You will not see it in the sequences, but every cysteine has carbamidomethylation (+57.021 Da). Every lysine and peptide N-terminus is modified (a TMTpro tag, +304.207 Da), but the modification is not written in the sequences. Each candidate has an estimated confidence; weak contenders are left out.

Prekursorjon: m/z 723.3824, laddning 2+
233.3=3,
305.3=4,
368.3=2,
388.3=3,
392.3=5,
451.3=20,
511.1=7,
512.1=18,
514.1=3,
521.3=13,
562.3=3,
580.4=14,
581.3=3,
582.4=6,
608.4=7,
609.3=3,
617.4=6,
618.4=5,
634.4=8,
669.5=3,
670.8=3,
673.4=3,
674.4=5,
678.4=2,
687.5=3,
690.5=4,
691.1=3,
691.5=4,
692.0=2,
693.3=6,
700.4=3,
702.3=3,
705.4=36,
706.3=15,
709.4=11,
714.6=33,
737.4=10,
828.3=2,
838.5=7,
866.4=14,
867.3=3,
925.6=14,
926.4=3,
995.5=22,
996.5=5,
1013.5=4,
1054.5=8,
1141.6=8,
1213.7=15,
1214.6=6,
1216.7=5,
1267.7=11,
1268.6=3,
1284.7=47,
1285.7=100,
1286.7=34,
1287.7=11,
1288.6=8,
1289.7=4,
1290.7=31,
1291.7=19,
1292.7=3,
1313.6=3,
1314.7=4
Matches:
1. SESEEEK, confident, 99%
Modified residues: only the fixed ones | Formula: C48[13C]14H102N10[15N]4O24 | Calculated monoisotopic mass: 1444.7542 Da | Mass error: -2.8 ppm | Matched intensity: 28% | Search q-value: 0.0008 | From protein: Gamma-glutamyl hydrolase (GGH, Q92820) | Order not fixed by the main ion series: none
Explained peaks: 392.3 = b1, 451.3 = y1, 521.3 = b2, 562.3 = y2-H2O, 580.4 = y2 or a3, 608.4 = b3, 609.3 = b3 iso1, 691.5 = y3-H2O, 709.4 = y3, 714.6 = prec-H2O²⁺, 737.4 = b4, 866.4 = b5, 867.3 = b5 iso1, 925.6 = y5, 926.4 = y5 iso1, 995.5 = b6, 996.5 = b6 iso1, 1054.5 = y6

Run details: This sample is of Homo sapiens origin. Recorded for this sample: material: cultured cells; extract: OOPS interface (RNA-bound proteins); mixed conditions: mesothelioma patient-derived cell lines 7T, 8T, 13T and healthy primary control cells. Enzyme: trypsin. MS instrument: Orbitrap Fusion Lumos | fragmentation: CID. Expect fragment mass errors of up to 0.5 m/z.